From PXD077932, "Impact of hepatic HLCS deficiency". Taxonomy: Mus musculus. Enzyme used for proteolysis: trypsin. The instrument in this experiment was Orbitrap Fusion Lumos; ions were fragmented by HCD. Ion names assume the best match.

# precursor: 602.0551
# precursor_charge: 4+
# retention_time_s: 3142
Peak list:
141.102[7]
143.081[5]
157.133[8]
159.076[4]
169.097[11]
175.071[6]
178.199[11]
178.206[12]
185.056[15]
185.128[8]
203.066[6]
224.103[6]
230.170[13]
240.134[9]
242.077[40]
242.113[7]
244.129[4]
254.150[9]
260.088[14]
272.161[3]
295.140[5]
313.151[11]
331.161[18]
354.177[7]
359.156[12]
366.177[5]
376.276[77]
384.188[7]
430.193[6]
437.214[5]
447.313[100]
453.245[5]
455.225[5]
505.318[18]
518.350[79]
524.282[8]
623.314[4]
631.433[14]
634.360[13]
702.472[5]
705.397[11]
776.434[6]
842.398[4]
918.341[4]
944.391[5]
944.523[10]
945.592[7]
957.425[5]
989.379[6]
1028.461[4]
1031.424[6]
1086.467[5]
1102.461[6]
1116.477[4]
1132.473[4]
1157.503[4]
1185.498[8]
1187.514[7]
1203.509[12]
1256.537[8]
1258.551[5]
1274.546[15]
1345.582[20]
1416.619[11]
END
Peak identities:
y1 +K(tmt): 376.276
y2 +A: 447.313
y3 +A: 518.350
y4 +L: 631.433
y5 +A: 702.472
y8 +TAA: 945.592
b2 +DS: 203.066
b3 +G: 260.088
b4 +V: 359.156
b5 +A: 430.193
b2-H2O: 185.056
b3-H2O: 242.077
a2: 175.071
a4: 331.161
int. AA: 143.081
int. AL-CO: 157.133
int. AS: 159.076
int. AL: 185.128
int. SGV: 244.129
cleaved tag: 230.170
Ranking:
* DSGVASTEDSSSSHITAAALAAK(tmt): probable, 90%
Chemical formula: C96[13C]4H166N27[15N]O40
Error: -0.3 ppm
Intensity explained: 57%
Cleavages seen: 10 of 22
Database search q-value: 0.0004
From protein: Gephyrin (Gphn, Q8BUV3)
Position in protein: 221-243
Neutral mass: 2404.191 Da
Order taken from the database: D1-S2, S6-I15, T16-A18